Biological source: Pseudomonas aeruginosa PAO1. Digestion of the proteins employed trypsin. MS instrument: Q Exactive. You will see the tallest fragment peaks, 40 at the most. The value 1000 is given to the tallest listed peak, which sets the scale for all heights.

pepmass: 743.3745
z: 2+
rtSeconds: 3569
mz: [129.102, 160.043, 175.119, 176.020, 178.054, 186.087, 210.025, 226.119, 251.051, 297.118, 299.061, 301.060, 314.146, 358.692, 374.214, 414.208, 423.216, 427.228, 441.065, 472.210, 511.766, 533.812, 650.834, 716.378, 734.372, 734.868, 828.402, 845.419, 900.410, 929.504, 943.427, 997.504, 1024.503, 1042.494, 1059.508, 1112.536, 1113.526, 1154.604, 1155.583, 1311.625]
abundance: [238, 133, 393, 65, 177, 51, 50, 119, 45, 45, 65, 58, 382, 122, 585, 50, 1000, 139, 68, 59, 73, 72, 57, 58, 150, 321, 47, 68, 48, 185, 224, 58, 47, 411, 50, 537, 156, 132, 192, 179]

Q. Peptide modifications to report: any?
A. No, none to report.

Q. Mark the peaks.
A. y1 +R (175.119) | y3 +QA (374.214) | y6 +ARD (716.378) | y6++ (358.692) | y7 +E (845.419) | y7++ (423.216) | y9 +VD (1059.508) | y11++ +QI (650.834) | b2 +AN (186.087) | b3 +Q (314.146) | b4 +I (427.228) | b9 (997.504) | b10 +D (1112.536) | b12 +QA (1311.625) | y4-NH3 (472.210) | y7-NH3 (828.402) | y7-H2O++ (414.208) | y8-NH3 (943.427) | y9-NH3 (1042.494) | y10-H2O (1154.604) | y10-NH3 (1155.583) | b3-NH3 (297.118) | p-H2O++ (734.372) | p-NH3++ (734.868)

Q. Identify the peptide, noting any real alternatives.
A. ANQIVDEARDQAR - high, 99%

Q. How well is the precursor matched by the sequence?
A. The error is +0.9 ppm, given a calculated m/z of 743.3739.